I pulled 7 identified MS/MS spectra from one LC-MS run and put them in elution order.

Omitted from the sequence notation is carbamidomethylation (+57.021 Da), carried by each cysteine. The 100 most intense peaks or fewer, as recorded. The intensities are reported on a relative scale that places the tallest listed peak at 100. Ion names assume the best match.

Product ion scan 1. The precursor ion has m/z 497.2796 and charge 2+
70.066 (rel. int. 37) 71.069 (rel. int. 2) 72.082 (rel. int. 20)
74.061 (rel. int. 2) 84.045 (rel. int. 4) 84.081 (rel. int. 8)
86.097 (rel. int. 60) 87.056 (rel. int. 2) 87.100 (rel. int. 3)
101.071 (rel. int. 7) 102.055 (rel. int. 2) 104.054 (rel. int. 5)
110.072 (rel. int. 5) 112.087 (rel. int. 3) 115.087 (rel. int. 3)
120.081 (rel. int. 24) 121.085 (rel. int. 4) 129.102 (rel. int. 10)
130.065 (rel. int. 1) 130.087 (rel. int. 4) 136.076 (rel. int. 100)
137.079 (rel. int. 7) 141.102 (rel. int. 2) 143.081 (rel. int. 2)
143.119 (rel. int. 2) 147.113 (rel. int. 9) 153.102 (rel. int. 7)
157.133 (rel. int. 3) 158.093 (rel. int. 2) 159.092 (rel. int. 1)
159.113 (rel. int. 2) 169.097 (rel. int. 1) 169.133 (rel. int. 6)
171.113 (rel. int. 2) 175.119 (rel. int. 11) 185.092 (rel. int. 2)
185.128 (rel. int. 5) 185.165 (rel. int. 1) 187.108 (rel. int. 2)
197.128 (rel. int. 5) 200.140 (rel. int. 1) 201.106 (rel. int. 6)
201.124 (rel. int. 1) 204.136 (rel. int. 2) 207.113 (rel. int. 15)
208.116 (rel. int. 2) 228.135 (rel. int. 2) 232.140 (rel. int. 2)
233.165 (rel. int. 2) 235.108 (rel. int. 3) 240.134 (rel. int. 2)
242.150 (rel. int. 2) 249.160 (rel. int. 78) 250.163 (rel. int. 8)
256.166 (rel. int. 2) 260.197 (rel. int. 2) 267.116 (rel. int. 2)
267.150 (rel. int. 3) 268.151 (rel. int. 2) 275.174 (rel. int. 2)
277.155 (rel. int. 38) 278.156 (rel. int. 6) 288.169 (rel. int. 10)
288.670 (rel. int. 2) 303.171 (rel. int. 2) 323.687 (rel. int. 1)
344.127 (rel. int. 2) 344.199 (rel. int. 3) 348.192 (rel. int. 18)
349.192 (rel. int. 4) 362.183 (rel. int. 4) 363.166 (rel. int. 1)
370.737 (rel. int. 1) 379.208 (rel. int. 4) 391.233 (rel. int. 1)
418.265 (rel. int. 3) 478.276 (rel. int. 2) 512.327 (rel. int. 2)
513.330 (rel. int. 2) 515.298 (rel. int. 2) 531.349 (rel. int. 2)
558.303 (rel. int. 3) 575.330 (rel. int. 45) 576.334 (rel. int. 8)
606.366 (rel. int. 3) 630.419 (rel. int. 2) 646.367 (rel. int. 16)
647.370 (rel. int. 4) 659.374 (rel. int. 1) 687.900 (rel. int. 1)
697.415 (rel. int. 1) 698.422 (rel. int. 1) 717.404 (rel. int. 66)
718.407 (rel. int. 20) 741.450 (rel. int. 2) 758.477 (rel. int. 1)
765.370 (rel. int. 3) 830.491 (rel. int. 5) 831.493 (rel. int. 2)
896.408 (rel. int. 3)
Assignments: y1 = 175.119 | y2 = 232.140 | y3 = 379.208 | y4 = 478.276 | y5 = 575.330 | y5^2 = 288.169 | y6 = 646.367 | y6^2 = 323.687 | y7 = 717.404 | y8 = 830.491 | b2 = 277.155 | b3 = 348.192 | y1-17 = 158.093 | y3-17 = 362.183 | y5-17 = 558.303 | a2 = 249.160 | AA-28 internal = 115.087 | AP-28 internal = 141.102 | AA internal = 143.081 | LA-28 internal = 157.133 | AP internal = 169.097 | PV-28 internal = 169.133 | LA internal = 185.128 | PV internal = 197.128 | AAP internal = 240.134 | LAA internal = 256.166 | PVF internal = 344.199 | immonium P = 70.066 | immonium V = 72.082 | immonium L/I = 86.097 | immonium R-17 = 112.087 | immonium F = 120.081 | immonium Y = 136.076 | immonium P iso1 = 71.069 | immonium L/I iso1 = 87.100 | immonium F iso1 = 121.085 | immonium Y iso1 = 137.079 | a2 iso1 = 250.163 | b2 iso1 = 278.156 | y5^2 iso1 = 288.670 | b3 iso1 = 349.192 | y5 iso1 = 576.334 | y6 iso1 = 647.370 | y7 iso1 = 718.407 | y8 iso1 = 831.493
Proposed peptides: {"YLAAPVFGR": 0.99}

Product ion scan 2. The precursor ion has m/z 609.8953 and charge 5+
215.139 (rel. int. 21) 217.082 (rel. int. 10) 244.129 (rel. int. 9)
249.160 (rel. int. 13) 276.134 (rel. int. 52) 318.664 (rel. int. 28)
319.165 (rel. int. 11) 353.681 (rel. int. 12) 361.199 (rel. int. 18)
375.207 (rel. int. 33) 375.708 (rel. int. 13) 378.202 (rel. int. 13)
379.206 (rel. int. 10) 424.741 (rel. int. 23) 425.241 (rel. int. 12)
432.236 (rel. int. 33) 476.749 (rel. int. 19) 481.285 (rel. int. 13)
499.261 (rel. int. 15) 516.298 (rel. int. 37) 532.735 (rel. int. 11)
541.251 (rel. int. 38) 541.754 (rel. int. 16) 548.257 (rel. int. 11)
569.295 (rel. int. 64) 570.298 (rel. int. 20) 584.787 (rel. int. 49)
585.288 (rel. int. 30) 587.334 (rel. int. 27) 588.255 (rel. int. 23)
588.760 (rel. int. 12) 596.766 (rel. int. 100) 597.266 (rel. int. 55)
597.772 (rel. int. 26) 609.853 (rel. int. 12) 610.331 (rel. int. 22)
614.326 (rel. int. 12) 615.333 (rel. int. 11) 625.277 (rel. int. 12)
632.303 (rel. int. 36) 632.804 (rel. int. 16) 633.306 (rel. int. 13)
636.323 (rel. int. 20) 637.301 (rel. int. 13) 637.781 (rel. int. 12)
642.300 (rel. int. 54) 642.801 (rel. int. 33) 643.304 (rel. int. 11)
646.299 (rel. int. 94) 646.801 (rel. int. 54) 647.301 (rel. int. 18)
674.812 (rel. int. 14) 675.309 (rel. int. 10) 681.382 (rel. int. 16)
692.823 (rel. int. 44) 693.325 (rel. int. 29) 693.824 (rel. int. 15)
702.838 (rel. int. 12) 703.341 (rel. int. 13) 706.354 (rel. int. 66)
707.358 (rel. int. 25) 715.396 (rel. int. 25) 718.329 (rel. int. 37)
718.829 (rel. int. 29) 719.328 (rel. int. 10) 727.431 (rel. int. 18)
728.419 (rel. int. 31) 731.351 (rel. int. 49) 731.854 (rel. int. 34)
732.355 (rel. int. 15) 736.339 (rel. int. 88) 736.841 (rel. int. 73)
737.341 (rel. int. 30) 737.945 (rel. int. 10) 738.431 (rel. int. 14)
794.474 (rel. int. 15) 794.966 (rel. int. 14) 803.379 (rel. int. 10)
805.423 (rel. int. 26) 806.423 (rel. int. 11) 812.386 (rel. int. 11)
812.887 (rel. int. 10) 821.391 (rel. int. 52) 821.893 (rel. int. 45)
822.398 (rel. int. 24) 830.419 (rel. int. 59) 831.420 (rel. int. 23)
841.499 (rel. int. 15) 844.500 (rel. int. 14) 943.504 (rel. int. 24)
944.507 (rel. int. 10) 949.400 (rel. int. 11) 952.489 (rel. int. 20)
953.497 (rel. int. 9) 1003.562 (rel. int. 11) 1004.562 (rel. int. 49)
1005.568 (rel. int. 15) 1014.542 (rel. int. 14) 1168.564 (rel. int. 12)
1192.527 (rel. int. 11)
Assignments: y2 = 361.199 | y3 = 432.236 | y4 = 569.295 | y5 = 706.354 | y5^2 = 353.681 | y6 = 805.423 | y7 = 952.489 | y7^2 = 476.749 | y9 = 1168.564 | y9^2 = 584.787 | y10^2 = 642.300 | y11^2 = 692.823 | y12^2 = 736.339 | y14^2 = 821.391 | b2 = 244.129 | b9^2 = 532.735 | b10 = 1192.527 | b10^2 = 596.766 | b11^2 = 646.299 | b12^2 = 702.838 | b13^2 = 731.351 | y14-18^2 = 812.386 | b10-17^2 = 588.255 | b11-18^2 = 637.301 | b11-17^2 = 637.781 | TD internal = 217.082 | y4 iso1 = 570.298 | y9^2 iso1 = 585.288 | b10-17^2 iso1 = 588.760 | b10^2 iso1 = 597.266 | b10^2 iso2 = 597.772 | y10^2 iso1 = 642.801 | y10^2 iso2 = 643.304 | b11^2 iso1 = 646.801 | b11^2 iso2 = 647.301 | y11^2 iso1 = 693.325 | y11^2 iso2 = 693.824 | b12^2 iso1 = 703.341 | y5 iso1 = 707.358 | b13^2 iso1 = 731.854 | b13^2 iso2 = 732.355 | y12^2 iso1 = 736.841 | y12^2 iso2 = 737.341 | y6 iso1 = 806.423 | y14-18^2 iso1 = 812.887 | y14^2 iso1 = 821.893 | y14^2 iso2 = 822.398 | y7 iso1 = 953.497
Proposed peptides: {"N[Deamidated]KDFTDRDAQVLGLSTDSEFVHHAWR": 0.98}

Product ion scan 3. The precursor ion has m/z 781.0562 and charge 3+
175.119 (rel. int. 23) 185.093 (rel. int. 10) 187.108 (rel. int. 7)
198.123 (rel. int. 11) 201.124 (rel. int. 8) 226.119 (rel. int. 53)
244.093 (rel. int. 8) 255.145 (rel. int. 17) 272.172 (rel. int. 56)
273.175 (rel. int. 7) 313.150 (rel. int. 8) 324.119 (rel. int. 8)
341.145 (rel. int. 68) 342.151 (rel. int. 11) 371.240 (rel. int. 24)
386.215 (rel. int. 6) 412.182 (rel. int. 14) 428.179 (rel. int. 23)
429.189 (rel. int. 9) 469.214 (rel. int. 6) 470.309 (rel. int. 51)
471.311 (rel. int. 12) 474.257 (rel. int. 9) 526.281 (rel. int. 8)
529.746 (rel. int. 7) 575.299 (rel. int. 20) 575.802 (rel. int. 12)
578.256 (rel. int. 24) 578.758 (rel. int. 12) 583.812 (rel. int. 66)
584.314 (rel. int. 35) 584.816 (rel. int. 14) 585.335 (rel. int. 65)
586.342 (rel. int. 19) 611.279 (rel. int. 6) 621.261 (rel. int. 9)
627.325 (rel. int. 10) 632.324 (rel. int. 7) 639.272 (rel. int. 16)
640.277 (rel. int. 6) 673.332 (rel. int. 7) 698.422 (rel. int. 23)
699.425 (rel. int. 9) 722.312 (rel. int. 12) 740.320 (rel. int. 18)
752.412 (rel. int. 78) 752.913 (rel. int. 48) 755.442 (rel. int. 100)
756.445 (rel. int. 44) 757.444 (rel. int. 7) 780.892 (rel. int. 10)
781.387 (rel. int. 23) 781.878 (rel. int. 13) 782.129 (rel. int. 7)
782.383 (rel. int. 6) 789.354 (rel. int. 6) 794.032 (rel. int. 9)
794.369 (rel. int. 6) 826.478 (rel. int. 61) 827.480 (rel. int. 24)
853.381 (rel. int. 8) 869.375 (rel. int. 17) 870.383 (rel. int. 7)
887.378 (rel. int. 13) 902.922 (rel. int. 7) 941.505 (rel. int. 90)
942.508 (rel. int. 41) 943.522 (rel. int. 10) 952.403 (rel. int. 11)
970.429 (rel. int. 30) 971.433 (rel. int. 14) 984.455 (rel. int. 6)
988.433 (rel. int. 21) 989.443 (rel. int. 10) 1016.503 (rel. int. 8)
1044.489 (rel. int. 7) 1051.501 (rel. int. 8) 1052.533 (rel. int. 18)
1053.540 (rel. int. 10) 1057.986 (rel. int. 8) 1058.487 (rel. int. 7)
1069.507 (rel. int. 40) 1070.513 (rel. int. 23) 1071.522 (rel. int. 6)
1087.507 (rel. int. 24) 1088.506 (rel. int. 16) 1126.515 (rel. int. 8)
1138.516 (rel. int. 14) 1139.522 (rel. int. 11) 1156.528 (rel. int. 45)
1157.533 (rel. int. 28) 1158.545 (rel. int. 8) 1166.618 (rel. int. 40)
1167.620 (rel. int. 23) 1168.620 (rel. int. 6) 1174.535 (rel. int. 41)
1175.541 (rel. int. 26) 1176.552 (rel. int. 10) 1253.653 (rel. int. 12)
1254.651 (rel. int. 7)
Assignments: y1 = 175.119 | y2 = 272.172 | y3 = 371.240 | y4 = 470.309 | y5 = 585.335 | y6 = 698.422 | y7 = 755.442 | y8 = 826.478 | y9 = 941.505 | y11 = 1166.618 | y11^2 = 583.812 | y12 = 1253.653 | y12^2 = 627.325 | b6 = 639.272 | b7 = 740.320 | b9 = 988.433 | b10 = 1087.507 | b11 = 1174.535 | y2-17 = 255.145 | y10-17 = 1052.533 | y10-18^2 = 526.281 | y11-17^2 = 575.299 | b6-18 = 621.261 | b7-18 = 722.312 | b8-18 = 869.375 | b9-18 = 970.429 | b11-18 = 1156.528 | a6 = 611.279 | SP internal = 185.093 | VS internal = 187.108 | PQ-28 internal = 198.123 | TV internal = 201.124 | PQ internal = 226.119 | QD internal = 244.093 | SPQ internal = 313.150 | PQD internal = 341.145 | PQDA internal = 412.182 | SPQD internal = 428.179 | y2 iso1 = 273.175 | PQD internal iso1 = 342.151 | y4 iso1 = 471.311 | y11-17^2 iso1 = 575.802 | y11^2 iso1 = 584.314 | y11^2 iso2 = 584.816 | y5 iso1 = 586.342 | b6 iso1 = 640.277 | y6 iso1 = 699.425 | y7 iso1 = 756.445 | y7 iso2 = 757.444 | y8 iso1 = 827.480 | b8-18 iso1 = 870.383 | y9 iso1 = 942.508 | b9-18 iso1 = 971.433 | b9 iso1 = 989.443 | y10-17 iso1 = 1053.540 | b10 iso1 = 1088.506 | b11-18 iso1 = 1157.533 | b11-18 iso2 = 1158.545 | y11 iso1 = 1167.620 | y11 iso2 = 1168.620 | b11 iso1 = 1175.541 | b11 iso2 = 1176.552 | y12 iso1 = 1254.651
Proposed peptides: {"EDGTVHTFTVSPQDAGLDVVPR as its M+1 isotope": 0.99}

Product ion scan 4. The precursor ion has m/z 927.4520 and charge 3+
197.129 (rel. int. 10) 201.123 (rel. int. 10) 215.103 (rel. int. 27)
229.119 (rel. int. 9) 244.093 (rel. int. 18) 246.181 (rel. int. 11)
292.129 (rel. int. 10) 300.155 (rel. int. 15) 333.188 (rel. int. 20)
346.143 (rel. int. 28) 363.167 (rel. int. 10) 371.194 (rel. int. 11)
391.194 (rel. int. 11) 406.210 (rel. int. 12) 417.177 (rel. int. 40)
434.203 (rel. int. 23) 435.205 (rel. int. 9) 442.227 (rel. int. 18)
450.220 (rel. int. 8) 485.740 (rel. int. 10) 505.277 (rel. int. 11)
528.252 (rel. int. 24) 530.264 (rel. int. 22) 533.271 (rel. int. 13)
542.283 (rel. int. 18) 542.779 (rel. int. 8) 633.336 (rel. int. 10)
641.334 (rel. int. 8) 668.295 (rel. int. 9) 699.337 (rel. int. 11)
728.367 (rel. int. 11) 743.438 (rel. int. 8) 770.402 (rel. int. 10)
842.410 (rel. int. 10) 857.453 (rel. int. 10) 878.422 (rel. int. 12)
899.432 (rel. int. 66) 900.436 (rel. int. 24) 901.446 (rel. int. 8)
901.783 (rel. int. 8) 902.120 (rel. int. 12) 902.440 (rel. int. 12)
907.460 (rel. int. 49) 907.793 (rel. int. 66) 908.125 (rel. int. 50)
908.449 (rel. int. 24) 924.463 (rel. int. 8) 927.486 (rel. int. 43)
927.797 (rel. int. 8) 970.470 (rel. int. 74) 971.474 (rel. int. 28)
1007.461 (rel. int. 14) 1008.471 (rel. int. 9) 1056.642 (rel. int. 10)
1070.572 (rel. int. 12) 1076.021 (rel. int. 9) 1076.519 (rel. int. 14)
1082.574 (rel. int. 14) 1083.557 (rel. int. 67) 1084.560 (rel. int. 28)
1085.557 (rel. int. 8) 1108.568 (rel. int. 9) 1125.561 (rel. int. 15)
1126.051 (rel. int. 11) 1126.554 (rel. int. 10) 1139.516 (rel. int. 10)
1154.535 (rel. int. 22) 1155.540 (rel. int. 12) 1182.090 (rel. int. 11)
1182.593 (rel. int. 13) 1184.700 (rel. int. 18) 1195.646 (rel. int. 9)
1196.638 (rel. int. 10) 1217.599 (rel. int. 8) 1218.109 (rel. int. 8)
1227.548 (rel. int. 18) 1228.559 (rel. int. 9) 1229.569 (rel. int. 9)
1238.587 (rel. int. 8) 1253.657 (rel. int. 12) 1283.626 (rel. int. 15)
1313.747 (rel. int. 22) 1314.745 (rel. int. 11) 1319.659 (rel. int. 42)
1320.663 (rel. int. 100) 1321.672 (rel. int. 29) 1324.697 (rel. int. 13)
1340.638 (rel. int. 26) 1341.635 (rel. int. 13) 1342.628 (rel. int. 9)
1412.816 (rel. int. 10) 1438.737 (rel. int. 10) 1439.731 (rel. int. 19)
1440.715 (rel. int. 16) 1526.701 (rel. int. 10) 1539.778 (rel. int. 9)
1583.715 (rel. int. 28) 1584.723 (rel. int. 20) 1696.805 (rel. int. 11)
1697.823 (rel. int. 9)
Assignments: y3 = 391.194 | y4 = 528.252 | y5 = 641.334 | y6 = 728.367 | y7 = 842.410 | y8 = 899.432 | y8^2 = 450.220 | y9 = 970.470 | y9^2 = 485.740 | y10 = 1083.557 | y10^2 = 542.283 | y11 = 1196.638 | y12 = 1253.657 | y14 = 1439.731 | y20^2 = 1076.021 | y21^2 = 1125.561 | y22^2 = 1182.090 | y23^2 = 1217.599 | b2 = 215.103 | b3 = 346.143 | b4 = 417.177 | b5 = 530.264 | b11 = 1227.548 | b12 = 1340.638 | b13^2 = 699.337 | b14 = 1526.701 | b15 = 1583.715 | b16 = 1696.805 | y10-18^2 = 533.271 | VT internal = 201.123 | GEG internal = 244.093 | LGE internal = 300.155 | ALGE internal = 371.194 | y8 iso1 = 900.436 | y8 iso2 = 901.446 | y9 iso1 = 971.474 | y20^2 iso1 = 1076.519 | y10 iso1 = 1084.560 | y10 iso2 = 1085.557 | y22^2 iso1 = 1182.593 | y23^2 iso1 = 1218.109 | b11 iso1 = 1228.559 | b11 iso2 = 1229.569 | b12 iso1 = 1341.635 | b12 iso2 = 1342.628 | b15 iso1 = 1584.723
Proposed peptides: {"DVMALVTEHCALGEGILAGNSIHTDR as its M+1 isotope": 0.99}

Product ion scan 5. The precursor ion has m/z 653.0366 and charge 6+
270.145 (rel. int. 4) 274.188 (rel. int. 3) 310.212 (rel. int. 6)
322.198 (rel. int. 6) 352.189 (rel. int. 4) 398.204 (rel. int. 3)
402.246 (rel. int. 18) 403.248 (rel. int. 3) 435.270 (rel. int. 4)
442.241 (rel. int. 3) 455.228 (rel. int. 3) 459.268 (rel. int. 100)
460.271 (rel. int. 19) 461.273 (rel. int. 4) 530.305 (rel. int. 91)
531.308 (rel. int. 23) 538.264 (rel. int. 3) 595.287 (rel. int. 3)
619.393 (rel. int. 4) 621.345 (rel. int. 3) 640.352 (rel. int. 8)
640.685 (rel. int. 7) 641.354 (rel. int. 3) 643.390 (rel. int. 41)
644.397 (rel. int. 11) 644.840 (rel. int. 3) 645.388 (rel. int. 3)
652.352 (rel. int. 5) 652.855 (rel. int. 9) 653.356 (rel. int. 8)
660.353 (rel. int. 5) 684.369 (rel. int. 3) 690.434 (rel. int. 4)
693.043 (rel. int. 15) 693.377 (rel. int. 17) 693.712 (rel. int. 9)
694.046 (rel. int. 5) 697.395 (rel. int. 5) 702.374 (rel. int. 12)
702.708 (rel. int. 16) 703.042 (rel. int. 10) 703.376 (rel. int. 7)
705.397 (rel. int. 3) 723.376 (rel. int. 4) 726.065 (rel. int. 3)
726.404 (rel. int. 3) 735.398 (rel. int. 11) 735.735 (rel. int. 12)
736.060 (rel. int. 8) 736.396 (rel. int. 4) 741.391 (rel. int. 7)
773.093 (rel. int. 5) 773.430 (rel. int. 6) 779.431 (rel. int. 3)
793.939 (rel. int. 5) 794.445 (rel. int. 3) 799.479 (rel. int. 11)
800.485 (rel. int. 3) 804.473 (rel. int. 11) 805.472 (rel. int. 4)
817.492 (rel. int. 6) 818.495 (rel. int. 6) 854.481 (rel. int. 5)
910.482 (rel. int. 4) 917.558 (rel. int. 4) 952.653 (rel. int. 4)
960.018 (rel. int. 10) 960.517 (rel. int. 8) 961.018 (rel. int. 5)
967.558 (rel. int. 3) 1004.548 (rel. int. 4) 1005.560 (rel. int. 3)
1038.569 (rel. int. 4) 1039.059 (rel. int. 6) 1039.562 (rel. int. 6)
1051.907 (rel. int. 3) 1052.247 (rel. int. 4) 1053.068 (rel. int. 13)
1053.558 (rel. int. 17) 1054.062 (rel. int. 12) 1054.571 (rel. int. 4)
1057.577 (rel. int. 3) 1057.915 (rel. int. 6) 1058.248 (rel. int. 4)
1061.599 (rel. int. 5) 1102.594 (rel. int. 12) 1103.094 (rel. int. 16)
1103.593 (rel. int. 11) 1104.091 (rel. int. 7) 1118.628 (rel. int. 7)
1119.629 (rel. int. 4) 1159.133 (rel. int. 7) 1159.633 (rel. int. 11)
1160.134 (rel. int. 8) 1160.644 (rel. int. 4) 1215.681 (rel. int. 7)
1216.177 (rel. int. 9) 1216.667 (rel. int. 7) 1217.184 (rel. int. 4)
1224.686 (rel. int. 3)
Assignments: y2 = 274.188 | y4 = 402.246 | y5 = 459.268 | y6 = 530.305 | y7 = 643.390 | y7^2 = 322.198 | y9 = 799.479 | b3 = 310.212 | b8 = 817.492 | b15^2 = 793.939 | b18^3 = 621.345 | b19^2 = 960.018 | b20^2 = 1053.068 | b20^3 = 702.374 | b21^2 = 1102.594 | b21^3 = 735.398 | b22^2 = 1159.133 | b22^3 = 773.093 | b23^2 = 1215.681 | b31^3 = 1057.577 | y5-17 = 442.241 | PAT internal = 270.145 | PATQ internal = 398.204 | PATQG internal = 455.228 | y4 iso1 = 403.248 | y5 iso1 = 460.271 | y5 iso2 = 461.273 | y6 iso1 = 531.308 | y7 iso1 = 644.397 | b20^3 iso1 = 702.708 | b20^3 iso2 = 703.042 | b20^3 iso3 = 703.376 | b21^3 iso1 = 735.735 | b22^3 iso1 = 773.430 | b15^2 iso1 = 794.445 | y9 iso1 = 800.485 | b8 iso1 = 818.495 | b19^2 iso1 = 960.517 | b19^2 iso2 = 961.018 | b31^3 iso1 = 1057.915 | b31^3 iso2 = 1058.248 | b21^2 iso1 = 1103.094 | b21^2 iso2 = 1103.593 | b21^2 iso3 = 1104.091 | b22^2 iso1 = 1159.633 | b22^2 iso2 = 1160.134 | b22^2 iso3 = 1160.644 | b23^2 iso1 = 1216.177
Proposed peptides: {"VPLVGHTIPHEVLGHFGAGWVLLKPATQGTGVIAGGAVR as its M+1 isotope": 0.99}

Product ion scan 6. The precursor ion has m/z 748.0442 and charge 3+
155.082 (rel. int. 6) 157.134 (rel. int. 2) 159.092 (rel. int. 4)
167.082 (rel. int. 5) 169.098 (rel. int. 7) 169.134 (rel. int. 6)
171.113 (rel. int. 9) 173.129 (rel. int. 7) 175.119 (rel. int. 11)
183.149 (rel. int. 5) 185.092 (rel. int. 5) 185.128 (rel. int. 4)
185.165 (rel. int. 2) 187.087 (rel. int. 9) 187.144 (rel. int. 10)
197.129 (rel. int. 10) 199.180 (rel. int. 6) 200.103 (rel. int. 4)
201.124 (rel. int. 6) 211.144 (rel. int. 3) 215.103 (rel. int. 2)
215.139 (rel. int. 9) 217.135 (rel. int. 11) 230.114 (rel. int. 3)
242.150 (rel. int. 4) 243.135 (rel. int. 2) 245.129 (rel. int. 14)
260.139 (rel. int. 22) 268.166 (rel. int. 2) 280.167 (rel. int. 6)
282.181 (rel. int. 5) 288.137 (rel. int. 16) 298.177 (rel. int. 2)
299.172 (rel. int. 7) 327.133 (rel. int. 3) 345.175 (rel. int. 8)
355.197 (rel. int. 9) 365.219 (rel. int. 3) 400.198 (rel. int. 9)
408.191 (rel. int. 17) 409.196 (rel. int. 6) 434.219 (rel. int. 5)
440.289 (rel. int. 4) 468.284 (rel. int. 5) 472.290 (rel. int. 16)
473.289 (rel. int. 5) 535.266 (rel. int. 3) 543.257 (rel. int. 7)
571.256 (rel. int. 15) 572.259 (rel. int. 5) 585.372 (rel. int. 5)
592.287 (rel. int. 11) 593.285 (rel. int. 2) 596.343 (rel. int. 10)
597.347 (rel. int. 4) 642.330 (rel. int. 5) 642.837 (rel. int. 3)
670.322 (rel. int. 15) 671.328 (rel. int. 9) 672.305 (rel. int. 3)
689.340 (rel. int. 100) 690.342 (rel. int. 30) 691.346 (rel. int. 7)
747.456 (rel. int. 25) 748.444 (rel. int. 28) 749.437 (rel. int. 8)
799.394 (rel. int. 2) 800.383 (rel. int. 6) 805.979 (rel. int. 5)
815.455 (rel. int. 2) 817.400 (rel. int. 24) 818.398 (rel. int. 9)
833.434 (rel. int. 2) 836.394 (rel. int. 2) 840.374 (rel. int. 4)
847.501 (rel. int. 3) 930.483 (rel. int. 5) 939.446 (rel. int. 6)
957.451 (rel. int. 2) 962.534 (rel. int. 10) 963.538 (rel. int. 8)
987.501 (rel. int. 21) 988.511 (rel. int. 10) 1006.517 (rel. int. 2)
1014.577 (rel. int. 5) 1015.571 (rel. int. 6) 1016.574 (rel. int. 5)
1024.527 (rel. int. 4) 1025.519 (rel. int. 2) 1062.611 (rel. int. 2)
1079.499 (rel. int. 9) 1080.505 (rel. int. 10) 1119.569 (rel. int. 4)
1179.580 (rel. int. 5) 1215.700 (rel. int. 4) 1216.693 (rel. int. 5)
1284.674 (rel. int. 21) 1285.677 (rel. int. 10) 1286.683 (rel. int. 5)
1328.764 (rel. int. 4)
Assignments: y1 = 175.119 | y4 = 434.219 | y5 = 535.266 | y6 = 592.287 | y7 = 689.340 | y7^2 = 345.175 | y8 = 817.400 | y9 = 930.483 | y10 = 987.501 | y13 = 1284.674 | b2 = 288.137 | b7 = 957.451 | y8-18 = 799.394 | y8-18^2 = 400.198 | b6-18 = 840.374 | b7-18 = 939.446 | a2 = 260.139 | PG internal = 155.082 | PS-18 internal = 167.082 | VP-28 internal = 169.134 | IG internal = 171.113 | SI-28 internal = 173.129 | PS internal = 185.092 | VP internal = 197.129 | SI internal = 201.124 | PF-28 internal = 217.135 | TGA internal = 230.114 | IQ internal = 242.150 | PF internal = 245.129 | PSI-18 internal = 280.167 | PSI internal = 298.177 | GIQ internal = 299.172 | YY internal = 327.133 | PSIG internal = 355.197 | PFY internal = 408.191 | PSIGI internal = 468.284 | PFYY internal = 571.256 | PSIGIQ internal = 596.343 | PFYYV internal = 670.322 | immonium W = 159.092 | PFY internal iso1 = 409.196 | PFYY internal iso1 = 572.259 | y6 iso1 = 593.285 | PSIGIQ internal iso1 = 597.347 | PFYYV internal iso1 = 671.328 | y7 iso1 = 690.342 | y7 iso2 = 691.346 | y8 iso1 = 818.398 | y10 iso1 = 988.511 | y13 iso1 = 1285.677 | y13 iso2 = 1286.683
Proposed peptides: {"TWPFYYVPSIGIQPGTGAMR as its M+1 isotope": 0.99}

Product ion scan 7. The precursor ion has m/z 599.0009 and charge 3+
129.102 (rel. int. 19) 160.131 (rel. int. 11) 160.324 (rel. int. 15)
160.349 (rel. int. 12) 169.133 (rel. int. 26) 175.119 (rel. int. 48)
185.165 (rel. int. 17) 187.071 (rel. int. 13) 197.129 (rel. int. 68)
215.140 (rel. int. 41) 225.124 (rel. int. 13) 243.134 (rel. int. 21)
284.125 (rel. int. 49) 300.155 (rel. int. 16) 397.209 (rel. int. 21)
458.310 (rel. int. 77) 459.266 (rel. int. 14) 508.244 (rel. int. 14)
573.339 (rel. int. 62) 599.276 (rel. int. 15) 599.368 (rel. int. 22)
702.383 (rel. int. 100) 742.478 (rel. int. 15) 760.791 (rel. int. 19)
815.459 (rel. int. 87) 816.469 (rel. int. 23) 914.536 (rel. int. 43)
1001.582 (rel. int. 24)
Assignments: y1 = 175.119 | y4 = 458.310 | y5 = 573.339 | y6 = 702.383 | y7 = 815.459 | y8 = 914.536 | b2 = 243.134 | b2-18 = 225.124 | b5-18 = 508.244 | a2 = 215.140 | GE internal = 187.071 | EPG internal = 284.125 | GEL internal = 300.155 | LEPG internal = 397.209 | y7 iso1 = 816.469
Proposed peptides: {"ELEPGELLVIEN[Deamidated]GLLR": 0.90}

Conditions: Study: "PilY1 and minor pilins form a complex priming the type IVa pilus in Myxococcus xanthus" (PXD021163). The sample was sourced from Myxococcus xanthus DK 1622. Recorded for this sample: strain: DK1622 derivative. The protein sample was treated with trypsin for digestion. Source instrument: Q Exactive.